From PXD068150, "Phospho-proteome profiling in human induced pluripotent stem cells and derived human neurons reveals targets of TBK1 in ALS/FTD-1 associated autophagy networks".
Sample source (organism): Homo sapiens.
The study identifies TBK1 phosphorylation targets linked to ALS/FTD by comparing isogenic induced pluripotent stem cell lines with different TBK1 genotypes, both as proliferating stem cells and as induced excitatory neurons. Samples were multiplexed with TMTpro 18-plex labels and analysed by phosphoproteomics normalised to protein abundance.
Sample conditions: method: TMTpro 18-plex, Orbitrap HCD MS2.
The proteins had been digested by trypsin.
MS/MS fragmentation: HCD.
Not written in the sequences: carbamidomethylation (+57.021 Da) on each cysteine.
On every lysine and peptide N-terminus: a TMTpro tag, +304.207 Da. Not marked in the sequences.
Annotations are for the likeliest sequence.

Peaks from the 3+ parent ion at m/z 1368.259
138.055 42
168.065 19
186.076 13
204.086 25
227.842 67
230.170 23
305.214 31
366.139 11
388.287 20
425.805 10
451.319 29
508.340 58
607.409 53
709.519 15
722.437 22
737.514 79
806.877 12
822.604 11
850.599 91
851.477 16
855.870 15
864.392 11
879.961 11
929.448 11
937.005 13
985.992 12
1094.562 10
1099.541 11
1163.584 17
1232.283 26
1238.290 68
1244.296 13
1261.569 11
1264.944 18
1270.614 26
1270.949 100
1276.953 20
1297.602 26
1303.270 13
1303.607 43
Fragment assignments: y1 (451.32) | y2 (508.34) | y3 (607.41) | y4 (722.44) | y5 (851.48) | y7 (1094.56) | y8 (1261.57) | b1 (737.51) | b2 (850.60) | b2^2+ (425.81) | y8-H3PO4 (1163.58) | y13-H3PO4^2+ (855.87) | a1 (709.52) | a2 (822.60) | intact tag (305.21)
First choice: KLPGS[Phospho]DS[Phospho]ENEELLNGHAS[Phospho]DS[Phospho]ENEDVGK [75%]; or none of these [25%]